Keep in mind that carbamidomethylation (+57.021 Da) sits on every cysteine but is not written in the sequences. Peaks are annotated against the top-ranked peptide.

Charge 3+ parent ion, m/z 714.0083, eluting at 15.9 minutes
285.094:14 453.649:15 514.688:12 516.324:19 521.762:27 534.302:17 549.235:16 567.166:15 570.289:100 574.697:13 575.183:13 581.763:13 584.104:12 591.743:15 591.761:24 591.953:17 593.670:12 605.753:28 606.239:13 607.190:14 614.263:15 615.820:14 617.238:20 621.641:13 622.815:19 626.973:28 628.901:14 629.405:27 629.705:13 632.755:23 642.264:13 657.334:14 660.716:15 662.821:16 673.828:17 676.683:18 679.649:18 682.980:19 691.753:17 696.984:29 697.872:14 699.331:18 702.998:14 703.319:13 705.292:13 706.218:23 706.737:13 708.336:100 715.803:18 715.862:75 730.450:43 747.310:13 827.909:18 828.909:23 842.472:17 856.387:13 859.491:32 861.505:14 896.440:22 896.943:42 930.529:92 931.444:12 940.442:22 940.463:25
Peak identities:
516.324  y4
534.302  y9^2+
605.753  b10^2+
615.820  y10^2+
626.973  y16^3+
629.405  y5
632.755  b11-NH3^2+
708.336  prec-NH3^3+
730.450  y6
747.310  b13-H2O^2+
827.909  y14^2+
842.472  y7-NH3
859.491  y7
896.440  y15^2+
896.943  y15^2+ isotope
930.529  y8
931.444  y16-NH3^2+
Candidate peptides:
- NFSHGTHEYHAETIKNVR: strong
Modified residues: none; Molecular formula: C93H138N30O29; Error: -10.1 ppm; Share of listed intensity explained: 37%; Bond coverage: 10 of 17; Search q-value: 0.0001; Neutral mass: 2139.003 Da; Cleavage: one end was not made by the enzyme

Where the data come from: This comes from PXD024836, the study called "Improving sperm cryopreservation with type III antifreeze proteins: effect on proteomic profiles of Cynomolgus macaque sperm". The sample: organism: Macaca fascicularis; material: sperm. Proteins were subjected to digestion with trypsin. Mass spectrometer used: timsTOF Pro.